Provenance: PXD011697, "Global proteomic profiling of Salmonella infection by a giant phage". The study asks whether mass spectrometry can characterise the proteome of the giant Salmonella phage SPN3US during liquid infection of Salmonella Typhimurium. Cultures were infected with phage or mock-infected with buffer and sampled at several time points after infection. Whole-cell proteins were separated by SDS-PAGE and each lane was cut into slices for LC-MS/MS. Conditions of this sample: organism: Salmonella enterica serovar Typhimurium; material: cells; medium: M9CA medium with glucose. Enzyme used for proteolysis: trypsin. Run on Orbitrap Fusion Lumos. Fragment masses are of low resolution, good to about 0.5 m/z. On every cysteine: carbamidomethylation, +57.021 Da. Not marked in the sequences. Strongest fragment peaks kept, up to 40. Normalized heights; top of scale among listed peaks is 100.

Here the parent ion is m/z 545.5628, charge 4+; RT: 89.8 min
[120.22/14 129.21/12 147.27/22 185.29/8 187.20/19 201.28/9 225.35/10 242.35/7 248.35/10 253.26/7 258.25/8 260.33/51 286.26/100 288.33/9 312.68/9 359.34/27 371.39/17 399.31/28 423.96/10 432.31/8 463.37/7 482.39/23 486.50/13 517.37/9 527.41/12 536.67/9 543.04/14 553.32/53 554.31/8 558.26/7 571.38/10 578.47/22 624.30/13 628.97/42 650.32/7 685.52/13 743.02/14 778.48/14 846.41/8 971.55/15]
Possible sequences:
1. [Delta:H(2)C(2)]-LLDNAAADLTAISGQKPLITK - 85%
2. something unlisted - 15%
Mods: an acetaldehyde adduct on the N-terminus; Monoisotopic mass: 2178.2260 Da; Share of listed intensity explained: 58%; Backbone bonds with an ion: 13 of 20; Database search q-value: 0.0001; Precursor neutral mass: 2178.222 Da
Fragment matches:
286.26,y5++
553.32,b5+
628.97,y12++
482.39,b4+
578.47,y11++
147.27,y1+
971.55,y9+
543.04,y10++
743.02,y14++
778.48,y15++
624.30,b6+
685.52,y13++
486.50,y9++
129.21,y1-H2O+
248.35,y2+
571.38,y5+
225.35,a2+
253.26,b2+